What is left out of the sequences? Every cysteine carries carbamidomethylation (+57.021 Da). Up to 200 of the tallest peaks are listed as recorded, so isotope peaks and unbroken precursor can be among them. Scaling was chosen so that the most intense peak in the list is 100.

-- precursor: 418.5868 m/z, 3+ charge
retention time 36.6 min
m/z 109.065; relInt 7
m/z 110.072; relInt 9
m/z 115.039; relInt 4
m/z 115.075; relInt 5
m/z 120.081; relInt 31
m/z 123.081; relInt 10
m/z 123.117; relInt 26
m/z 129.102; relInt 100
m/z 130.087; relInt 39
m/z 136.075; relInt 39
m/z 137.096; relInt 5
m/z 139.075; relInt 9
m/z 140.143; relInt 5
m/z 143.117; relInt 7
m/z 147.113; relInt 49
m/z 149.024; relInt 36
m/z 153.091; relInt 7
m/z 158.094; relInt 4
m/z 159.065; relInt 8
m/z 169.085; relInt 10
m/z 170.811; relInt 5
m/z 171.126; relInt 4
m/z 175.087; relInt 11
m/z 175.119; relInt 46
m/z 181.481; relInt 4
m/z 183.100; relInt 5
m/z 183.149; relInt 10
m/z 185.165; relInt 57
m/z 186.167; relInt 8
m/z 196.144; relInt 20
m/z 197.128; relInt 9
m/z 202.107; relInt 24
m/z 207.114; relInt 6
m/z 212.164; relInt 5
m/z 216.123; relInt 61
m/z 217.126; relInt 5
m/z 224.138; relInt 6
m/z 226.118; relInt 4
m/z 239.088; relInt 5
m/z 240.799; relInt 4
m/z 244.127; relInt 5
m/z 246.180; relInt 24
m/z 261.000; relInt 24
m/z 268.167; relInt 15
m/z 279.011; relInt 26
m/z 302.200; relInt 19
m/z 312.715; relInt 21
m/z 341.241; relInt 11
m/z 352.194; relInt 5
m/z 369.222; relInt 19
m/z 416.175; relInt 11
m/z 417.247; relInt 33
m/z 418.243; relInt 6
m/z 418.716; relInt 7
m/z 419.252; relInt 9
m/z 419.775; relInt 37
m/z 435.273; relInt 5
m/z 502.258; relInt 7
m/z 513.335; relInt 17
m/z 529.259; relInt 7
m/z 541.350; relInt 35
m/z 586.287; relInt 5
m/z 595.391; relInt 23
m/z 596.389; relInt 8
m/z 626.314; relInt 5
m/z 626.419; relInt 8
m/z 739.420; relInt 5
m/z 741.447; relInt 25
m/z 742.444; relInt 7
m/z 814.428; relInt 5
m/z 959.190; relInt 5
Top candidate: VIGDKDLGPIVK
Confidence in the match: 0.99
Lower-ranked matches: none found
Modified residues: none | Formula: C57H100N14O17 | Precursor error: -0.4 ppm | Backbone bonds with an ion: 6 of 11 | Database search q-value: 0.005 | Protein match: Complex I-75kD (nad11-a, F1DGQ2) | Organism: Phaeodactylum tricornutum | Order taken from the database: V1-D4, G8-I10
Assignments: y1-H2O at 129.102, y1-NH3 at 130.087, y1 at 147.113, a2 at 185.165, a2 M+1 at 186.167, y2 at 246.180, int(LGP) at 268.167, int(GDKD) at 416.175, y8++ at 435.273, y5 at 513.335, y6 at 626.419, y7 at 741.447, y7 M+1 at 742.444

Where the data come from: Species sampled: Phaeodactylum tricornutum. Sample details: strain: Pt1 CCMP2561; material: cells; time: 7 days. Digestion: trypsin. Acquired on Q Exactive HF with HCD.